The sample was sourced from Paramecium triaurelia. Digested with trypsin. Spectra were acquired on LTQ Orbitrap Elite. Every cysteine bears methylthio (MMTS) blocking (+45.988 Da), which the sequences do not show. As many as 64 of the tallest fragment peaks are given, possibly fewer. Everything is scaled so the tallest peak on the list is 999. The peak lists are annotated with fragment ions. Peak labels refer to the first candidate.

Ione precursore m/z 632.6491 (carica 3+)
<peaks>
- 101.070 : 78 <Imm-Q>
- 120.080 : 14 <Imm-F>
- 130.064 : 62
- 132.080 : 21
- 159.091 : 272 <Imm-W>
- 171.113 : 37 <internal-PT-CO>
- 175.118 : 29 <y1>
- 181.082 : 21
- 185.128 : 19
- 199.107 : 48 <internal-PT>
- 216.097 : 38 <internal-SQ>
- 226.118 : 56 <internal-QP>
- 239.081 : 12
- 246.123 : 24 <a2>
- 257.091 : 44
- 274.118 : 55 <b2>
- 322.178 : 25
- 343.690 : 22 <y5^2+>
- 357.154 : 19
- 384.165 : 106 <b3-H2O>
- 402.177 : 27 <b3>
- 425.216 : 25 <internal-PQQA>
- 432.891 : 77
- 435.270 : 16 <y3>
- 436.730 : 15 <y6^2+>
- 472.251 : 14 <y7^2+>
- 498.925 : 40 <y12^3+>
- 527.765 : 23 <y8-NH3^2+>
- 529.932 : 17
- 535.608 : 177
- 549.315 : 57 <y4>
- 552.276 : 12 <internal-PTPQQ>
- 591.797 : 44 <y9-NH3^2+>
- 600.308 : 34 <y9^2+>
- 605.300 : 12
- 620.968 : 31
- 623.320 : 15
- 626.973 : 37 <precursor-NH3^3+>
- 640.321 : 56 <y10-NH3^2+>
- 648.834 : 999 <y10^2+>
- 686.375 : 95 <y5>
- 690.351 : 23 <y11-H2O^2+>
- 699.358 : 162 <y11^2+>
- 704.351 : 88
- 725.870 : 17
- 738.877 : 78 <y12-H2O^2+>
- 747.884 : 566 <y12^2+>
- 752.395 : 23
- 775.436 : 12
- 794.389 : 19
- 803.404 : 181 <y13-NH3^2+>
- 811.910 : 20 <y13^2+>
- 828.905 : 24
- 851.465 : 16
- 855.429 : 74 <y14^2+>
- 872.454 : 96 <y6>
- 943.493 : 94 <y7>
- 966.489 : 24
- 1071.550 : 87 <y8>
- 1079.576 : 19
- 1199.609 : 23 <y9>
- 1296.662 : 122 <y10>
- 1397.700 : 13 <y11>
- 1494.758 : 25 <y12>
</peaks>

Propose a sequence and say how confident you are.
WSQPTPQQAWHNLFR - 0.99